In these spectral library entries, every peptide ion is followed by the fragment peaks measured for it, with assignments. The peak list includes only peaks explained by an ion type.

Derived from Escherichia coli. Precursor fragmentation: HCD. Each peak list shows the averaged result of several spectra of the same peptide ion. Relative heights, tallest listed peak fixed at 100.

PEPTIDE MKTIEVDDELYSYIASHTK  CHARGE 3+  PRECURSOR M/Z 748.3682
187.145,19 <int. TI-CO>
215.141,18 <int. TI>
248.162,13 <y2>
260.145,26 <b2>
344.186,14 <int. TIE>
360.106,13 <int. DDE>
361.194,12 <b3>
385.222,19 <y3>
472.255,30 <y4>
543.294,62 <y5>
656.378,56 <y6>
819.442,47 <y7>
888.464,13 <y8-H2O>
906.474,100 <y8>
932.447,14 <b8>
1051.528,12 <y9-H2O>
1061.488,45 <b9>
1069.539,66 <y9>
1156.564,12 <b10-H2O>
1174.576,38 <b10>
1182.625,17 <y10>
1541.726,13 <y13>
Confidence in the match: 0.99

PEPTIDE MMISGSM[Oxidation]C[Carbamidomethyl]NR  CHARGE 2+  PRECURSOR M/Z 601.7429
104.053,26 <imm M>
175.119,29 <y1>
235.094,89 <a2>
263.088,99 <b2>
676.284,23 <y6-CH4SO>
683.265,15 <y5>
740.283,40 <y6>
763.315,63 <y7-CH4SO>
827.313,100 <y7>
876.398,42 <y8-CH4SO>
940.398,51 <y8>
Confidence in the match: 0.99

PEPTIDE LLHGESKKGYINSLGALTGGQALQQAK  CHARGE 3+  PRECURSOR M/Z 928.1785
199.180,11 <a2>
218.150,9 <y2>
346.211,13 <y3>
364.234,44 <b3>
474.267,17 <y4>
550.300,11 <b5>
587.353,15 <y5>
714.386,13 <b13^2>
762.421,8 <b14-NH3^2>
770.927,31 <b14^2>
799.440,12 <b15^2>
834.957,38 <b16^2>
843.470,27 <y8>
891.500,28 <b17^2>
900.490,73 <y9>
922.506,13 <p-NH3^3>
942.023,14 <b18^2>
1001.537,100 <y10>
1098.590,10 <b22^2>
1114.620,46 <y11>
1185.658,19 <y12>
1210.156,14 <y24^2>
1226.687,10 <b11>
1242.681,71 <y13>
1355.765,11 <y14>
1442.788,10 <y15>
1556.838,9 <y16>
Confidence in the match: 0.99